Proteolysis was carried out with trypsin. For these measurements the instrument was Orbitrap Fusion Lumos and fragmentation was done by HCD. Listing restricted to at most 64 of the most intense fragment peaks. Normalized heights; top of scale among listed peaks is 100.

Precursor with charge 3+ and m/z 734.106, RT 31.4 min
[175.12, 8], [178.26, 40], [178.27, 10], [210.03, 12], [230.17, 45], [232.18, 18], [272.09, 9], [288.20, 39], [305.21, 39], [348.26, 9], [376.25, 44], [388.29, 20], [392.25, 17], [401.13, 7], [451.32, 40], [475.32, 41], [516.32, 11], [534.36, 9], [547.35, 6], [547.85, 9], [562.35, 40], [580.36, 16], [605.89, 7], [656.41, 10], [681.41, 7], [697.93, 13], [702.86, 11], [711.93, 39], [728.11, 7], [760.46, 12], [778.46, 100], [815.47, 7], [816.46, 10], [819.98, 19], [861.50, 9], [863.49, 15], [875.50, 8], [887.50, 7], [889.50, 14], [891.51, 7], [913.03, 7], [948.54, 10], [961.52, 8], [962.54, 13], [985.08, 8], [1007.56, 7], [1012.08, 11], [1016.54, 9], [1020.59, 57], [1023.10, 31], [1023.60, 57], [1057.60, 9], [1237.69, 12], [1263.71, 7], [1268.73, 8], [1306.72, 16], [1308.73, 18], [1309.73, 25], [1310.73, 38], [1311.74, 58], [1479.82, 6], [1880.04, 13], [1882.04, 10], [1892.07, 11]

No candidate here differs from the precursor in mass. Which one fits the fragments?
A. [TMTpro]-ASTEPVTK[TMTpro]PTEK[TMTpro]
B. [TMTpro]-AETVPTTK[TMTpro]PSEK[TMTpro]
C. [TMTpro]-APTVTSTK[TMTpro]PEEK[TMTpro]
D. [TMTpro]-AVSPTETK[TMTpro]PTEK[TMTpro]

D ([TMTpro]-AVSPTETK[TMTpro]PTEK[TMTpro]). A count of matched b and y ions gives 12 for A, 5 for B, 8 for C and 16 for D.

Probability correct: 99%
Fragment ions: {"305.21": "intact tag", "348.26": "a1", "376.25": "b1", "451.32": "y1", "475.32": "b2", "534.36": "a3", "562.35": "b3", "580.36": "y2", "605.89": "y5²⁺", "656.41": "y6²⁺", "681.41": "y3", "711.93": "b8²⁺", "728.11": "precursor-H2O³⁺", "760.46": "b5", "778.46": "y4", "819.98": "y9²⁺", "861.50": "a6", "863.49": "y10²⁺", "875.50": "b11²⁺", "889.50": "b6", "913.03": "y11²⁺"}